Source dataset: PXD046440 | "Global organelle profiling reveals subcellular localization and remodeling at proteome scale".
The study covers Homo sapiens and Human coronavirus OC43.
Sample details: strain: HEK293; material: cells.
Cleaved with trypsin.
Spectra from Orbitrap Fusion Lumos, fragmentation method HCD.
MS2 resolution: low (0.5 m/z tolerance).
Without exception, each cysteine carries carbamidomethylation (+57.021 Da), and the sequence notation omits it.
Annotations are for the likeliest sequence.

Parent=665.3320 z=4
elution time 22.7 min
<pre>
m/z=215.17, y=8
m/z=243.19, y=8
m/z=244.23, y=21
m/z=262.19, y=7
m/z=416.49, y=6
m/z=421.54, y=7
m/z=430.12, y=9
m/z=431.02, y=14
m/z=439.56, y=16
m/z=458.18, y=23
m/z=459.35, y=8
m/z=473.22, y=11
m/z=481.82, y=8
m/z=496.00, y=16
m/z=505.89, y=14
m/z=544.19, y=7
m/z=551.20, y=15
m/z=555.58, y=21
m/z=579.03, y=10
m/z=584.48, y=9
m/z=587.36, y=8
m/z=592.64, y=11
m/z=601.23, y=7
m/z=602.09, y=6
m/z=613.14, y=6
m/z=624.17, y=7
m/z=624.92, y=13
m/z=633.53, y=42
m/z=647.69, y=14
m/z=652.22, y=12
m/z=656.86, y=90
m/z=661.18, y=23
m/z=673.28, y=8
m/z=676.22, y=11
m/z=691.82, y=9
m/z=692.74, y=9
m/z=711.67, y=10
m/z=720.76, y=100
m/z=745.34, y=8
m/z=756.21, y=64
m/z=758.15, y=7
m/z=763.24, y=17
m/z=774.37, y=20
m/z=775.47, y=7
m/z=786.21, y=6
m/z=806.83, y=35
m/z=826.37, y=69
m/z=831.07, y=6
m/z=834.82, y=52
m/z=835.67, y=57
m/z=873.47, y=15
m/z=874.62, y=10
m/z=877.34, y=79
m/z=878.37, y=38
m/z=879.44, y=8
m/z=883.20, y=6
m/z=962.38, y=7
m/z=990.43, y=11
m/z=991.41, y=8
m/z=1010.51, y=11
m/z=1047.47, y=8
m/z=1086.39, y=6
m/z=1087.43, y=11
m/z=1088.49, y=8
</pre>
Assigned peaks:
| m/z | ion |
|---|---|
| 262.19 | y2 |
| 458.18 | y4 |
| 459.35 | y4 13C |
| 496.00 | b8^2+ |
| 505.89 | y9^2+ |
| 544.19 | b4-18 |
| 673.28 | y6 |
| 676.22 | b5 |
| 691.82 | y13^2+ or b20^3+ |
| 720.76 | y14^2+ |
| 745.34 | b6-18 |
| 756.21 | y15^2+ |
| 763.24 | b6 |
| 774.37 | y7 |
| 806.83 | y16^2+ |
| 834.82 | y17^2+ |
| 873.47 | y8 |
| 874.62 | y8 13C |
| 877.34 | b7 |
| 878.37 | b7 13C |
| 962.38 | a8 |
| 990.43 | b8 |
| 991.41 | b8 13C |
| 1010.51 | y9 |
| 1047.47 | b9 |
Candidate peptides:
* ERFENSNIGTAGASDVHVTSKPVDK | 99%
Modifications: none | Calculated monoisotopic mass: 2657.3045 Da | Precursor error: -2.1 ppm | Intensity explained: 49% | Bond coverage: 13 of 24 | From protein: A-kinase anchor protein 13 (AKAP13, Q12802) | Protein positions: 506-530